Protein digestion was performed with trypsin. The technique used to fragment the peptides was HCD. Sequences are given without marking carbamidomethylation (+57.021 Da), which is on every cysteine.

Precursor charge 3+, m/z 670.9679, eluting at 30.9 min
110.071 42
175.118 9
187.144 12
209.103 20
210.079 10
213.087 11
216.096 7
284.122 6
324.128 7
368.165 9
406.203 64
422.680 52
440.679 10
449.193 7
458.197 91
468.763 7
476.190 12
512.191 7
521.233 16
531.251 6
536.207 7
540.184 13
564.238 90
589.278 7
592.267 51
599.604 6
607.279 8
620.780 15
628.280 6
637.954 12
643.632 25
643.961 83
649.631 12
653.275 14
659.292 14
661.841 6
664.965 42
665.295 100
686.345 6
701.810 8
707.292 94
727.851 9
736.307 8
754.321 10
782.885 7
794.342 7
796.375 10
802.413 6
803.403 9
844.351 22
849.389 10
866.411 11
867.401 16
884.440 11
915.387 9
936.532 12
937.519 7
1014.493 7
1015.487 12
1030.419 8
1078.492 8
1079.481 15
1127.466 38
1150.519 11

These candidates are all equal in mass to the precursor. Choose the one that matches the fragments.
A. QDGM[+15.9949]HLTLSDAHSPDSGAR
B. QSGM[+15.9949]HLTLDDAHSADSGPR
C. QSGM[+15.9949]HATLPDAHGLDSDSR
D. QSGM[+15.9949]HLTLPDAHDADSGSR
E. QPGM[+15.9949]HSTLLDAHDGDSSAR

QSGM[+15.9949]HLTLPDAHDADSGSR, candidate D.

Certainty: 0.99
Peak assignments: 110.071 immonium H; 175.118 y1; 209.103 int(AH); 213.087 int(PD); 216.096 b2; 284.122 int(PDA); 324.128 int(DAH); 406.203 y4; 422.680 y8++; 449.193 y9-H2O++; 458.197 y9++; 521.233 y5; 536.207 int(PDAHD); 540.184 b5-NH3; 564.238 y11++; 592.267 y6; 620.780 y12++; 628.280 y18+++; 649.631 precursor-CH4SO+++; 653.275 b6-NH3; 664.965 precursor-H2O+++; 665.295 precursor-NH3+++; 701.810 b13-NH3++; 707.292 y7; 727.851 y14++; 754.321 b7-NH3; 794.342 b15-H2O++; 796.375 y15++; 844.351 y8; 866.411 b8-H2O; 867.401 b8-NH3; 915.387 y9; 1030.419 y10; 1078.492 b10-H2O; 1079.481 b10-NH3; 1127.466 y11; 1150.519 b11-NH3